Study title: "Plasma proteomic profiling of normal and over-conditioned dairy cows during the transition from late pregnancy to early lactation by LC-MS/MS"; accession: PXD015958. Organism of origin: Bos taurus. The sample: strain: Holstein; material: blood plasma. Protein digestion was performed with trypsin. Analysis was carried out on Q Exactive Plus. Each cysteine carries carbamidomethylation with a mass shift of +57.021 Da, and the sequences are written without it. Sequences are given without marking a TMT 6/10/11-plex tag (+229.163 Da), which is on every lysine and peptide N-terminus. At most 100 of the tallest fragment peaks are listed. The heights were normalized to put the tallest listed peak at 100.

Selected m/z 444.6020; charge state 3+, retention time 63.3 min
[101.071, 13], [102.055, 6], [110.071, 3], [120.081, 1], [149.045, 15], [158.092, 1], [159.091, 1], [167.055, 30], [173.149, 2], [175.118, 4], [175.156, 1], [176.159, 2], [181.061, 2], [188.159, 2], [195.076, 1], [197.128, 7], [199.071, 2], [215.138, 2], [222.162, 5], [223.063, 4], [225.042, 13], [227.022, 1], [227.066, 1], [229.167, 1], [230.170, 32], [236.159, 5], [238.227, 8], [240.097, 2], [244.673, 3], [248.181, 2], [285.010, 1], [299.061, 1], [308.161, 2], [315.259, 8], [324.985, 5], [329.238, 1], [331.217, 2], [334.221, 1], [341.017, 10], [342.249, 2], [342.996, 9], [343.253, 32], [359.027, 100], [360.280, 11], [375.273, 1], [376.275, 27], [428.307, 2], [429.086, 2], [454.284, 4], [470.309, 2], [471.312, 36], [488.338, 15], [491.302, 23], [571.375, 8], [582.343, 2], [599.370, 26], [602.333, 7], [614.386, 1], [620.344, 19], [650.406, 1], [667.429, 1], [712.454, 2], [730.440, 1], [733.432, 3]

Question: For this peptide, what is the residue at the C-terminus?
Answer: K = lysine.

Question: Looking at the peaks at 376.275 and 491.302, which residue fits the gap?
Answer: The gap equals 115.027 and corresponds to aspartate (D), which has a residue mass of 115.027.

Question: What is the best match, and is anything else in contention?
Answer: LQQLEDK
Assignment confidence: almost certain, 99%
Other contenders: nothing close

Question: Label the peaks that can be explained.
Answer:
Q immonium 101.071
E immonium 102.055
whole tag 230.170
a1 315.259
b1 343.253
y1 376.275
b2-NH3 454.284
b2 471.312
y2 491.302
a3 571.375
b3-NH3 582.343
b3 599.370
y3-H2O 602.333
y3 620.344
b4 712.454
y4 733.432

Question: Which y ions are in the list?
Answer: y1, y2, y3 and y4.

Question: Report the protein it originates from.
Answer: Alpha-1-antiproteinase (SERPINA1, P34955), residues 282 to 288.

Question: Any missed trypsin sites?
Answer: No site was missed.

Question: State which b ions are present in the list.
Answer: b1, b2, b3 and b4.